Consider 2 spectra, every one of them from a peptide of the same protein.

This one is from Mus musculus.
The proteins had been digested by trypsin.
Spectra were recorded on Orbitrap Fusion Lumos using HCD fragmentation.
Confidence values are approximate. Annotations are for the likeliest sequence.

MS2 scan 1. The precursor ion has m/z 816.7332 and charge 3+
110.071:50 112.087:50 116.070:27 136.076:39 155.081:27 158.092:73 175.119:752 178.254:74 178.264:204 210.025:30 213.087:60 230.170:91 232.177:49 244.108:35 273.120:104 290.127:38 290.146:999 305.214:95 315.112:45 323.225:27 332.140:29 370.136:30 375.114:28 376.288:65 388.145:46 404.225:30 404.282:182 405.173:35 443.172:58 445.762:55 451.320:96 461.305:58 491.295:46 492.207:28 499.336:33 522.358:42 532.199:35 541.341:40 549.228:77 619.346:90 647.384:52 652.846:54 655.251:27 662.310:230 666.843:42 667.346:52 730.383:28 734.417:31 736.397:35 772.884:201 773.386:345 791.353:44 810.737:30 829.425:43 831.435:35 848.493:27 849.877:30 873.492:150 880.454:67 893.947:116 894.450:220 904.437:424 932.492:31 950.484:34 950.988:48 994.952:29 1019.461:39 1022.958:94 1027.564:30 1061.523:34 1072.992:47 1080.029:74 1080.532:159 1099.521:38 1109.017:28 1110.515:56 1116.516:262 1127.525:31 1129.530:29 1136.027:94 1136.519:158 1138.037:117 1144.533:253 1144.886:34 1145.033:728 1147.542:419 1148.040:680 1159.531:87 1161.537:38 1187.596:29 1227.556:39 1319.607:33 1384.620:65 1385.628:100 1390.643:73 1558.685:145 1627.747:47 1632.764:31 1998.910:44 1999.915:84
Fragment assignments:
mz,ion
175.119,y1
290.146,y2
405.173,y3
492.207,y4
549.228,y5
662.310,y6
791.353,y7
904.437,y8
1019.461,y9
1116.516,y10
1558.685,y14
1022.958,y18^2
404.282,b1
461.305,b2
647.384,b3
734.417,b4
445.762,b5^2
666.843,b9^2
772.884,b11^2
829.425,b12^2
893.947,b13^2
950.484,b14^2
1080.029,b17^2
158.092,y1-17
273.120,y2-17
388.145,y3-17
532.199,y5-17
1227.556,y11-17
873.492,b5-17
1027.564,b7-17
1187.596,b8-17
376.288,a1
810.737,parent-18^3
155.081,int(PG)
213.087,int(PD)
244.108,int(GW)
315.112,int(PGC(cam))
375.114,int(GSDD)
443.172,int(PGC(cam)Q)
655.251,int(PGC(cam)QPD)
112.087,imm. R-17
305.214,tag ion
667.346,b9^2 13C
773.386,b11^2 13C
894.450,b13^2 13C
950.988,b14^2 13C
1080.532,b17^2 13C
First choice: (tmtpro)-VGWSRPGC(cam)QPDLELGSDDR
Match probability: 0.99

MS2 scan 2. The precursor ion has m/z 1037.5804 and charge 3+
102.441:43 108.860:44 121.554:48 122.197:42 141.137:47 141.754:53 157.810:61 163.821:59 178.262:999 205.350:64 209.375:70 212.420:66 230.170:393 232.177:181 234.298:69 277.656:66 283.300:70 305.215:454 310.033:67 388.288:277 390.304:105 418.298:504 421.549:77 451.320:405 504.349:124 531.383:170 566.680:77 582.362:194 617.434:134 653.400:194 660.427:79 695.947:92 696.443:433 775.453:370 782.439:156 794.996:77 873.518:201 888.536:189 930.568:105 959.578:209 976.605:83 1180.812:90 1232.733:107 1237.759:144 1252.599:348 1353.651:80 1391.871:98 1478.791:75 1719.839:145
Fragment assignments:
mz,ion
451.320,y1
582.362,y2
653.400,y3
782.439,y4
1252.599,y8
1719.839,y13
418.298,b1
531.383,b2
660.427,b3
775.453,b4
888.536,b5
959.578,b6
1391.871,b7
696.443,b7^2
873.518,b11^2
390.304,a1
504.349,int(AK(tmtpro))
617.434,int(LAK(tmtpro))
305.215,tag ion
First choice: (tmtpro)-LIEDLAK(tmtpro)PGAELPEEDEAMK(tmtpro)
Match probability: 0.99

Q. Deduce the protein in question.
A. Ryanodine receptor 2 (Ryr2, E9Q401).